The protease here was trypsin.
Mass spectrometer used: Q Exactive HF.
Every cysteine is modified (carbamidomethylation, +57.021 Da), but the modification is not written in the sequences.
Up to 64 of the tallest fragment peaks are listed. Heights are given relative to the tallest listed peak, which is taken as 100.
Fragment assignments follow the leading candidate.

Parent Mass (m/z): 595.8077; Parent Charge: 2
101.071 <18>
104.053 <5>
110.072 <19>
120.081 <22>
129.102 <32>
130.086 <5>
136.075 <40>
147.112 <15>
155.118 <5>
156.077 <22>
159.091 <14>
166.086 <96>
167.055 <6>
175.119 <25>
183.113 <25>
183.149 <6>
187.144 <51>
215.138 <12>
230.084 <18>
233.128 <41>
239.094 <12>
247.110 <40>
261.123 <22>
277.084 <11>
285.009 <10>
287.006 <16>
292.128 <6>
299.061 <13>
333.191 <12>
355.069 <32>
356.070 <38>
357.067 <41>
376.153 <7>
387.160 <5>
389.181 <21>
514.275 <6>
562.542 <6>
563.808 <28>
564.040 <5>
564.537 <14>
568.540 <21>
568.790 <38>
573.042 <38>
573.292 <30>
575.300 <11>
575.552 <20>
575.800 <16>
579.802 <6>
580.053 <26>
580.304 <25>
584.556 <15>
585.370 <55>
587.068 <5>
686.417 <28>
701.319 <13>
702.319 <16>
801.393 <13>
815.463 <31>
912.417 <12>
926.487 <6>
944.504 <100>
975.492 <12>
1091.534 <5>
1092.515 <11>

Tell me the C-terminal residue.
Arginine, R.

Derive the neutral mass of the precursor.
1189.601 Da, i.e. (m/z − 1.00728) × 2.

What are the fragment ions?
944.504 y8, 585.370 y5, 247.110 b2, 815.463 y7, 686.417 y6, 563.808 parent-CH4SO++, 175.119 y1, 183.113 b2-CH4SO, 376.153 b3, 926.487 y8-H2O, 104.053 M immonium, 1091.534 y9

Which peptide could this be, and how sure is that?
VM[Oxidation]EETPSILR
Assignment confidence: 99%

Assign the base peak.
m/z: 944.504 | Ion: y8 | Description: the last 8 residues (EETPSILR), charge 1+